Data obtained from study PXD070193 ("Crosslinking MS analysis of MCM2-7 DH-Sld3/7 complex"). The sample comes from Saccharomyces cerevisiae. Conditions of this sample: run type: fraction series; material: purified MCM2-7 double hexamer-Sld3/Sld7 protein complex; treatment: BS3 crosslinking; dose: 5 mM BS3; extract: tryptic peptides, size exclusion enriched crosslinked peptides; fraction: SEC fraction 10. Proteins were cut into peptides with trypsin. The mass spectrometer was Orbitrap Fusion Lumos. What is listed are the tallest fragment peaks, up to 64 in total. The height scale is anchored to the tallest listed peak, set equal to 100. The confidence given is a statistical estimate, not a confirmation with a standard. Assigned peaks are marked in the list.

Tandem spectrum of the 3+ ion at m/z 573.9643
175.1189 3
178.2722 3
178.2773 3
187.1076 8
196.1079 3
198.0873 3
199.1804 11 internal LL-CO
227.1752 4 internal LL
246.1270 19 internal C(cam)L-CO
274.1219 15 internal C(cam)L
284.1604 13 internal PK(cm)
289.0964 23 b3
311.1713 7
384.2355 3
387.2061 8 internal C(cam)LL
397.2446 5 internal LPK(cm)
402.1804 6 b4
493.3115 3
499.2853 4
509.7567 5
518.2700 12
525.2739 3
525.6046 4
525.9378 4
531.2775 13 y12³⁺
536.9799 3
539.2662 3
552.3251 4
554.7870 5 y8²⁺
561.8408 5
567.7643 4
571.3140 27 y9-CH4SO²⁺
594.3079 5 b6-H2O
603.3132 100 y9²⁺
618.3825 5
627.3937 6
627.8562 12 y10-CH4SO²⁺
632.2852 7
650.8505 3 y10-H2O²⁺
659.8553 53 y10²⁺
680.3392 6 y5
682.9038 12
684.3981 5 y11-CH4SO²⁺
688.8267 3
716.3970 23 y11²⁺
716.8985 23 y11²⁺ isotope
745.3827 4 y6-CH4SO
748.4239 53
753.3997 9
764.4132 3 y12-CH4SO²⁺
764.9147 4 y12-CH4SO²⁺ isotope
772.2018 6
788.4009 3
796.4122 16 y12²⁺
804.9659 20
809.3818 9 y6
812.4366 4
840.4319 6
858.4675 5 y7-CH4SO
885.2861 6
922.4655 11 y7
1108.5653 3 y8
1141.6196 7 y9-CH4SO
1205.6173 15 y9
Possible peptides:
#1 GAC(cam)LLPK(cm)IETM(ox)REK, probability 0.75